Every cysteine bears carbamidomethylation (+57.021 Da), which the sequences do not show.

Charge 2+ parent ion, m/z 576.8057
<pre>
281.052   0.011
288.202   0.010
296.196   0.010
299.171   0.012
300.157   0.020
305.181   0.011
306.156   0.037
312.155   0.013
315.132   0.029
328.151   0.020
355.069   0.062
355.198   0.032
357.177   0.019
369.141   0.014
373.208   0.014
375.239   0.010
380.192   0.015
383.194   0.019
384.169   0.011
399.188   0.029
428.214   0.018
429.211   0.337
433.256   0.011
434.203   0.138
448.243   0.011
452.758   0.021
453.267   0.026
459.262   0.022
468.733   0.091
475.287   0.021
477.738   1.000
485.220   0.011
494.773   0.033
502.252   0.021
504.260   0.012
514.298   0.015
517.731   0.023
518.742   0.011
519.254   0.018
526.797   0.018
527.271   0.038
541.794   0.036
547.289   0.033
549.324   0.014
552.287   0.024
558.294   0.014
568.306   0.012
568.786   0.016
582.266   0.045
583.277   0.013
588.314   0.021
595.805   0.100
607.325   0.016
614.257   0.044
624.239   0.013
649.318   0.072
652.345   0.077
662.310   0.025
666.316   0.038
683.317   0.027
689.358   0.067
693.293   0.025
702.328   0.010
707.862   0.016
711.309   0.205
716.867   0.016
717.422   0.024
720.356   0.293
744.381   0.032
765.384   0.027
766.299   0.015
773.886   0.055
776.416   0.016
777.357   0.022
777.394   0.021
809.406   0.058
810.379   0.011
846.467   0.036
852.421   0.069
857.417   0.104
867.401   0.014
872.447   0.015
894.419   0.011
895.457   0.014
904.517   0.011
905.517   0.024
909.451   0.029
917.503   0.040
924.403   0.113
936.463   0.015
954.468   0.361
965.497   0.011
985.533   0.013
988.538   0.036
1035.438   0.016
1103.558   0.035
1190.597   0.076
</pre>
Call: VVPHAFEEPK (confidence 99%)
Mods: none
Calculated mass: 1151.5975 Da
Precursor mass error: -0.6 ppm
Intensity explained: 56%
Bond coverage: 8 of 9
Organism: Myxococcus xanthus
Measured neutral mass: 1151.597 Da
Residues the ladder does not order: P9-K10
Peak identities:
ion	m/z
y8^2+	477.74
y8	954.47
y7^2+	429.21
y6	720.36
int. PHAFEE	711.31
y7	857.42
y8-H2O^2+	468.73
y5	649.32
int. PHAFE	582.27
y9^2+	527.27
int. PHA	306.16
y3-H2O	355.20
b8	909.45
y4	502.25
y8-H2O	936.46
y3	373.21
y4-NH3	485.22
b4	433.26
b3	296.20
Likely also present: VFKGDSLVASK/2 at m/z 575.83, with y3 305.18, b3 375.24, b5 547.29, y8 776.42, b8 846.47, b9 917.50

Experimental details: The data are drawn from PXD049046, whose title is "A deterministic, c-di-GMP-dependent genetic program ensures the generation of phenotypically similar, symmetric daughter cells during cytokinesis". Sample origin: Myxococcus xanthus. Conditions of this sample: material: cells; treatment: biotin 100 µM and cephalexin 35 µg/ml; time: 4 h; medium: 1% CTT liquid medium; extract: streptavidin enrichment of biotinylated proteins, on-bead tryptic digest. The sample was digested using trypsin. Instrument: Orbitrap Exploris 480 (fragmentation by HCD).